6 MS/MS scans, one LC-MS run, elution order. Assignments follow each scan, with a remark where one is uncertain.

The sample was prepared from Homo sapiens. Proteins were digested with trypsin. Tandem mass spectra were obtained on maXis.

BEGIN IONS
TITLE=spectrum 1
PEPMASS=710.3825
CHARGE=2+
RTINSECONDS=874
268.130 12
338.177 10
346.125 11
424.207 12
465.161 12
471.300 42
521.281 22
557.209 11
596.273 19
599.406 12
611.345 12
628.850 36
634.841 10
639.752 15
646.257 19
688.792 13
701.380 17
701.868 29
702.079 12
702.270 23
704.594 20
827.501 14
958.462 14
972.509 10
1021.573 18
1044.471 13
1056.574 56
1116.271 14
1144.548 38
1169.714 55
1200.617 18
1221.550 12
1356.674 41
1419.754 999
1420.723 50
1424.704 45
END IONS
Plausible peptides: {"YSLNDDLKPAKR": "probable, 90%"}
Peak identities: y4 = 471.300, y5 = 599.406, y11^2 = 628.850, p-H2O^2 = 701.380, p-NH3^2 = 701.868, y7 = 827.501, y9 = 1056.574, p = 1419.754

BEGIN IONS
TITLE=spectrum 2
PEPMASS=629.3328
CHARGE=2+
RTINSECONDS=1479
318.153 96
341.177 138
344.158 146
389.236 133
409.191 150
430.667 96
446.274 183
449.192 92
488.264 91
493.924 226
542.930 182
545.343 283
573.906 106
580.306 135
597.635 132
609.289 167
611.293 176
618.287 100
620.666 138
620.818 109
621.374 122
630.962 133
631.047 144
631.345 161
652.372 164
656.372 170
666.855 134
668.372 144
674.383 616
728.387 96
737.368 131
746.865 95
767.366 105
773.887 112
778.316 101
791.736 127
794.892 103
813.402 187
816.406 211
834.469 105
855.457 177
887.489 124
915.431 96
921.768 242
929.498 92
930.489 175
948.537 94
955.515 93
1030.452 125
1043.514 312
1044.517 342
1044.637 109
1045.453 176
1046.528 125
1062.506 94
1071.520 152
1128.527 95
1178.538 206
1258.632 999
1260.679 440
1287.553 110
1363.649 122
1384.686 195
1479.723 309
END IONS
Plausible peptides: {"TLNIC(+57.02)E(-18.01)VGTIR": "outside chance, 35%"}
Peak identities: y4 = 446.274, y5 = 545.343, p-NH3^2 = 620.818, y6 = 656.372, y7 = 816.406, y8 = 929.498

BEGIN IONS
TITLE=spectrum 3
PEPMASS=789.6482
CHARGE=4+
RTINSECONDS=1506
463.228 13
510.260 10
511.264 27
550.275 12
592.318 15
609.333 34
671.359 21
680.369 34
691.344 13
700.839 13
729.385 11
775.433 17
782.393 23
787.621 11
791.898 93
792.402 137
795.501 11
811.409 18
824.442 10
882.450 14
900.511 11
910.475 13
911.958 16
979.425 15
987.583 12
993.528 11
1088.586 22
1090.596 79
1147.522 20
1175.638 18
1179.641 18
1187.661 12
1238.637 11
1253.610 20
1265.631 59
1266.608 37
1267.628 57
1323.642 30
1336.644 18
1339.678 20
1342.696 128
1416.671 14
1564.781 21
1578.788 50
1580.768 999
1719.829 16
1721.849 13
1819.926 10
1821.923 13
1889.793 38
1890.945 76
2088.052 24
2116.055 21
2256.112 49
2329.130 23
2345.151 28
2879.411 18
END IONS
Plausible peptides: {"FLQEQ(+0.98)GHRAEATTLHVAPQGTAMAVSTFR": "outside chance, 25%", "FLQ(+0.98)EQGHRAEATTLHVAPQGTAMAVSTFR": "outside chance, 20%"}
These differ only in where the modification sits.
Peak identities for the first candidate: y4 = 510.260, y5-NH3 = 592.318, y5 = 609.333, y6 = 680.369, b22^3 = 782.393, b14^2 = 792.402, y7 = 811.409, y8 = 882.450, b16^2 = 910.475, y12 = 1265.631, b25^2 = 1323.642, y13 = 1336.644, b16 = 1819.926, b17 = 1890.945, y20 = 2088.052, b19 = 2116.055, b21-H2O = 2256.112, b22 = 2345.151

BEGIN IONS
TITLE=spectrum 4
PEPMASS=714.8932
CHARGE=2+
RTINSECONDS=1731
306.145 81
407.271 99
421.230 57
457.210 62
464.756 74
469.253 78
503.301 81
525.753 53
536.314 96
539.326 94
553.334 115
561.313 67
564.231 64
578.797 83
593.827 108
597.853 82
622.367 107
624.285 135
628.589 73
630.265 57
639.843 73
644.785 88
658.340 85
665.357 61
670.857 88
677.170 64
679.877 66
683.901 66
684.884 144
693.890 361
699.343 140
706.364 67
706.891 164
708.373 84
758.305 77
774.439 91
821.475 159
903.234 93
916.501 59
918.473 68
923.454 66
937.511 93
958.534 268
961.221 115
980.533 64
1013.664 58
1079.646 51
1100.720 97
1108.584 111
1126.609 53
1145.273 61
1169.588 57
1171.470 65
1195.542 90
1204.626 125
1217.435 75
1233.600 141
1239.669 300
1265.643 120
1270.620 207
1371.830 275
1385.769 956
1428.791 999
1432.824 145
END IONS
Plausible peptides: {"(+43.01)-AKDLHLSDVFLK": "outside chance, 25%", "AK(+43.01)DLHLSDVFLK": "outside chance, 15%"}
These differ only in where the modification sits.
Peak identities for the first candidate: y3 = 407.271, y9^2 = 536.314, y10^2 = 593.827, y7 = 821.475, b8 = 923.454, y8 = 958.534, b10 = 1169.588, b11-NH3 = 1265.643, p = 1428.791

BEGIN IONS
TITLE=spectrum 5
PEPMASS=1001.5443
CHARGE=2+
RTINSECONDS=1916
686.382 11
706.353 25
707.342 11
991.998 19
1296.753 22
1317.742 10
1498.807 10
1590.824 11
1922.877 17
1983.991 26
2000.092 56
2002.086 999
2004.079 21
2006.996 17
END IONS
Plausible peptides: {"KLFDSDPITVTVPVEVSR": "uncertain, 60%"}
Peak identities: y6 = 686.382, b6 = 706.353, y12 = 1296.753, y14 = 1498.807, p = 2002.086

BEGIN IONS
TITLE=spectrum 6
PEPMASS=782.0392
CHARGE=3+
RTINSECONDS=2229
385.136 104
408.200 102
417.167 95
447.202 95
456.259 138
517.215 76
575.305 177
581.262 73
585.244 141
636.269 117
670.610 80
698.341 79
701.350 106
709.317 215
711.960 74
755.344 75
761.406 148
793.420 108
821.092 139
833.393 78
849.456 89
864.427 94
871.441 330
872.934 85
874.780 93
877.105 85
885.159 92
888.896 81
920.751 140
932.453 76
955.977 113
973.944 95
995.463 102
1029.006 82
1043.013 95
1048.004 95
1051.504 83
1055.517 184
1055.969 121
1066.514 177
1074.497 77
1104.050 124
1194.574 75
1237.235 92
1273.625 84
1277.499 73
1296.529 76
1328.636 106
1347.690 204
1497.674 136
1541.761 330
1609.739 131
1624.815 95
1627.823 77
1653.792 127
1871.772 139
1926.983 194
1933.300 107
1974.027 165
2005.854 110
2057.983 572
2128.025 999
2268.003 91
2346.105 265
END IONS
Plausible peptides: {"SEAEDASLLSFMQGYMKHATK": "favoured, 65%"}
Peak identities: b4 = 417.167, y4 = 456.259, y15^2 = 871.441, y17-NH3^2 = 955.977, y18^2 = 1029.006, y19-H2O^2 = 1055.517, y10 = 1194.574, y13 = 1541.761, y19 = 2128.025